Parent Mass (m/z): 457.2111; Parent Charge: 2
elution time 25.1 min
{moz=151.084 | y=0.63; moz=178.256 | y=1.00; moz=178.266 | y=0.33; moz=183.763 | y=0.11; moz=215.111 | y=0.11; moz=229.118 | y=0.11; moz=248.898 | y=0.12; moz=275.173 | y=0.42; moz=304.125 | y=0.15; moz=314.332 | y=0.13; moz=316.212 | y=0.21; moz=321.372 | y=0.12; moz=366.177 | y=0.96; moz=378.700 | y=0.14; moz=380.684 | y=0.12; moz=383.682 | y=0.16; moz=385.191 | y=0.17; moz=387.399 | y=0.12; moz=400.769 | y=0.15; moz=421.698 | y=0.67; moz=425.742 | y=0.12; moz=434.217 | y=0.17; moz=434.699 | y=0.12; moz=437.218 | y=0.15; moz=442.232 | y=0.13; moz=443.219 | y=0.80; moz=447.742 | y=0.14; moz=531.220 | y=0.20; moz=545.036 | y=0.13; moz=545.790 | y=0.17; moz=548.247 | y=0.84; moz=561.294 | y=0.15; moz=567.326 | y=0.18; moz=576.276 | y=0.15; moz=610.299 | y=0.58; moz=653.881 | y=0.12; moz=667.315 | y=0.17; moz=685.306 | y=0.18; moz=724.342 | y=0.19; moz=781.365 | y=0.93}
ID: VEHPFGGGN (99%)
Share of listed intensity explained: 37%
Bond coverage: 6 of 8
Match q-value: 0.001
Protein match: Large ribosomal subunit protein uL2 (RPL8, P62917)
Taxon: Homo sapiens
Precursor neutral mass: 912.408 Da
Stretches of unproven order: V1-E2, P4-F5
Assignments: 229.118 is b(2); 304.125 is y(4); 366.177 is b(3); 531.220 is y(6)-NH3; 548.247 is y(6); 610.299 is b(5); 667.315 is b(6); 685.306 is y(7); 724.342 is b(7); 781.365 is b(8)

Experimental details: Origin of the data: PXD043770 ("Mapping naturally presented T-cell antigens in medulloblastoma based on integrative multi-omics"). The sample comes from Homo sapiens. Protease digestion: not performed. Spectra were recorded on Orbitrap Fusion Lumos using CID fragmentation.